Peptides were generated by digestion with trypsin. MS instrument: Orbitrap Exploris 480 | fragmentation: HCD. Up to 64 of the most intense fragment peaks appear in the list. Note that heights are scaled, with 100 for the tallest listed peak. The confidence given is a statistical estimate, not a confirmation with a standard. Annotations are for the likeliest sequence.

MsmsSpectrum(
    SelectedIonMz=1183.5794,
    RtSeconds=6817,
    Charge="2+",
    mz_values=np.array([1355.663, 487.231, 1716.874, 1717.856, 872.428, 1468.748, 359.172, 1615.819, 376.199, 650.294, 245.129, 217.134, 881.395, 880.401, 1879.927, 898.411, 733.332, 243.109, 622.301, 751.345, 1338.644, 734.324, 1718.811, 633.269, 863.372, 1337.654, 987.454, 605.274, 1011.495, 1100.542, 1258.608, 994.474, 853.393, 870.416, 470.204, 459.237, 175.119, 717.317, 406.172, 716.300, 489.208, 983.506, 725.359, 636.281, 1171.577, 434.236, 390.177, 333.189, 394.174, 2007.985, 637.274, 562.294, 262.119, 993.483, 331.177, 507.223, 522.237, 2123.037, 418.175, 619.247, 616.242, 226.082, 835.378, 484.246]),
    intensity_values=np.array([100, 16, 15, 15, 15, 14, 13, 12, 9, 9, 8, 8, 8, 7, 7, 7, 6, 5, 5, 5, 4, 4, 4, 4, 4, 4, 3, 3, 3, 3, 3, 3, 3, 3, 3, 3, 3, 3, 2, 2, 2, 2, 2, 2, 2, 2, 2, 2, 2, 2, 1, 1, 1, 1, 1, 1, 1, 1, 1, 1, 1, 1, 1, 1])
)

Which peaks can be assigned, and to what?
[(175.119, "y1"), (333.189, "y3"), (434.236, "y4"), (562.294, "y5"), (725.359, "y6"), (872.428, "y7"), (987.454, "y8"), (1100.542, "y9"), (1171.577, "y10"), (1258.608, "y11"), (1355.663, "y12"), (1468.748, "y13"), (1615.819, "y14"), (1716.874, "y15"), (1879.927, "y16"), (2007.985, "y17"), (245.129, "b2"), (359.172, "b3"), (487.231, "b4"), (650.294, "b5"), (751.345, "b6"), (898.411, "b7"), (1011.495, "b8"), (1337.654, "y12-H2O"), (1338.644, "y12-NH3"), (470.204, "b4-NH3"), (633.269, "b5-NH3"), (733.332, "b6-H2O"), (880.401, "b7-H2O"), (993.483, "b8-H2O"), (994.474, "b8-NH3"), (217.134, "a2"), (331.177, "a3"), (459.237, "a4"), (622.301, "a5"), (870.416, "a7"), (983.506, "a8"), (243.109, "internal NQ"), (262.119, "internal FN"), (390.177, "internal FNQ"), (406.172, "internal NQY"), (507.223, "internal NQYT")]

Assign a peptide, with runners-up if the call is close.
1) PFNQYTFIPSALDFYQTSAR	0.99

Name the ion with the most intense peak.
The peak at m/z 1355.663 is y12: the last 12 residues (PSALDFYQTSAR), charge 1+.

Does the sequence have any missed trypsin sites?
None present.

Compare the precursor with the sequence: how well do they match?
Error +2.7 ppm vs. calculated m/z 1183.5762.

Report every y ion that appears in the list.
y1, y3, y4, y5, y6, y7, y8, y9, y10, y11, y12, y13, y14, y15, y16 and y17.